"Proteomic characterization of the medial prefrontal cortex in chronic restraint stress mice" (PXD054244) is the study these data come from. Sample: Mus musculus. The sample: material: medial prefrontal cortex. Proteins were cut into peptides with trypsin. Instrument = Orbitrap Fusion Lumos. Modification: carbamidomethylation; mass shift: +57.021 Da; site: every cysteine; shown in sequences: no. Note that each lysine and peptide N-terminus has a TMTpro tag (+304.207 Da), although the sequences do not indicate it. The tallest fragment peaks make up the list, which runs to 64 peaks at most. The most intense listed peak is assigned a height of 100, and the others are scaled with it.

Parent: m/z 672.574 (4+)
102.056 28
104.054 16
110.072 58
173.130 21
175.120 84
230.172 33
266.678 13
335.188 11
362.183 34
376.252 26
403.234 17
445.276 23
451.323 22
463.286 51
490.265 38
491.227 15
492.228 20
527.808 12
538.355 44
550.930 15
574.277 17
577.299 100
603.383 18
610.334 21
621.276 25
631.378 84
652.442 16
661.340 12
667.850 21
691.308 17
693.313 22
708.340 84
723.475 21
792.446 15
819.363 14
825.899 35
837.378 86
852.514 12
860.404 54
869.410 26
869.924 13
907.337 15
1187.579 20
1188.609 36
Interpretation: ASPALGSGHHDGSGDSLEMSSLDR, probability 99%
Modified residues: only the fixed ones
Chemical formula: C103[13C]7H176N32[15N]2O42S
Explained intensity: 67%
Cleavages seen: 13 of 23
Identified fragments: y1 at 175.120, y3 at 403.234, y4 at 490.265, y5 at 577.299, y6 at 708.340, y7 at 837.378, b1 at 376.252, b2 at 463.286, b4 at 631.378, b10²⁺ at 610.334, b11²⁺ at 667.850, b15²⁺ at 825.899, b15³⁺ at 550.930, b16²⁺ at 869.410, y6-NH3 at 691.308, y7-H2O at 819.363, b2-H2O at 445.276, b16-H2O²⁺ at 860.404, a4 at 603.383, immonium E at 102.056, immonium M at 104.054, immonium H at 110.072